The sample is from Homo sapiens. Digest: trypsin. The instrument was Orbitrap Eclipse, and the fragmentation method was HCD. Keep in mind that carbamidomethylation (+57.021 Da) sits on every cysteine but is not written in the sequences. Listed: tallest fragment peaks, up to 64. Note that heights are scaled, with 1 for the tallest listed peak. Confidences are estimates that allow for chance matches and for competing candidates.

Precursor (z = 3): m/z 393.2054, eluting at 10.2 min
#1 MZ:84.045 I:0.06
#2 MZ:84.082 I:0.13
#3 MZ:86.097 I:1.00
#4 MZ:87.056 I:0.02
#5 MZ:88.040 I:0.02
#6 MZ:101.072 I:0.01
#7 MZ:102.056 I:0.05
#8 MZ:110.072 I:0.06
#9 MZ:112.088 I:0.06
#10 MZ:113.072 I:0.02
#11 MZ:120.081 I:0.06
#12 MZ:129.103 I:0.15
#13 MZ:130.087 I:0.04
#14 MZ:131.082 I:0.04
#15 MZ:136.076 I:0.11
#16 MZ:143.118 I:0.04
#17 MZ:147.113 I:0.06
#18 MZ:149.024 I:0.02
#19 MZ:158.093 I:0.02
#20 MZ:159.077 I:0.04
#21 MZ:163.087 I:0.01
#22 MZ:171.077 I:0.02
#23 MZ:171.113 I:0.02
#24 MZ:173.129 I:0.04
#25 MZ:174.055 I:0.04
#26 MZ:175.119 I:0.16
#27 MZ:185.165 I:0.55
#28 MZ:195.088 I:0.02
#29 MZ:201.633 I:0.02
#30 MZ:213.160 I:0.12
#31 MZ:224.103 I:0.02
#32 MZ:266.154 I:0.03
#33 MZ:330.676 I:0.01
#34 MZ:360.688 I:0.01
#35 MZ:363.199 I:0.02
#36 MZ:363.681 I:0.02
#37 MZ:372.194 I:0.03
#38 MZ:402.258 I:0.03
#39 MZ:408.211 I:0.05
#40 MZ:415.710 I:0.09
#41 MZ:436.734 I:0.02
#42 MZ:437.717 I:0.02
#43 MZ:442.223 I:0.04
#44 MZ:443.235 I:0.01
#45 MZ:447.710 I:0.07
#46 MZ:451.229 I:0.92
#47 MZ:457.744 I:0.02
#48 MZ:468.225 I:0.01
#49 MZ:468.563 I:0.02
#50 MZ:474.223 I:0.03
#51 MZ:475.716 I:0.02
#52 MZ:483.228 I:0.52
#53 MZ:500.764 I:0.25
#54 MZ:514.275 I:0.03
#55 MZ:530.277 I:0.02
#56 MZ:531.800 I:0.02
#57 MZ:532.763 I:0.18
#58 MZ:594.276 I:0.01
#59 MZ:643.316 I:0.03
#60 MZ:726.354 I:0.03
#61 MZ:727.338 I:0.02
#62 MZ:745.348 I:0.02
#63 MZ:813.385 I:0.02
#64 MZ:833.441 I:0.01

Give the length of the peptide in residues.
Number of residues: 10.

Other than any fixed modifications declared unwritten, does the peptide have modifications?
Yes, it has oxidation on M5.

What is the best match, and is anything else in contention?
* LVASM[Oxidation]EEARR	firm

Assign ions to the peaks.
- imm E-H2O, 84.05
- imm L/I, 86.10
- imm E, 102.06
- imm R-NH3, 112.09
- internal AS-CO, 131.08
- internal VA-CO, 143.12
- y1-NH3+, 158.09
- internal AS, 159.08
- internal VA, 171.11
- y1+, 175.12
- a2+, 185.17
- y3++, 201.63
- b2+, 213.16
- y4++, 266.15
- y5++, 330.68
- y3+, 402.26
- y7-CH4SO++, 415.71
- y7++, 447.71
- y8-CH4SO++, 451.23
- y8-H2O++, 474.22
- y8++, 483.23
- y9-CH4SO++, 500.76
- y4-NH3+, 514.28
- y9++, 532.76
- y5-NH3+, 643.32

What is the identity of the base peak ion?
m/z 86.097 = imm L/I; the immonium ion of leucine or isoleucine.

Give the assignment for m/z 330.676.
The signal at m/z 330.676 is annotated y5++: the last 5 residues (EEARR), charge 2+.

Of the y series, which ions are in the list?
y1, y3, y4, y5, y7, y8 and y9.

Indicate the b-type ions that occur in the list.
b2.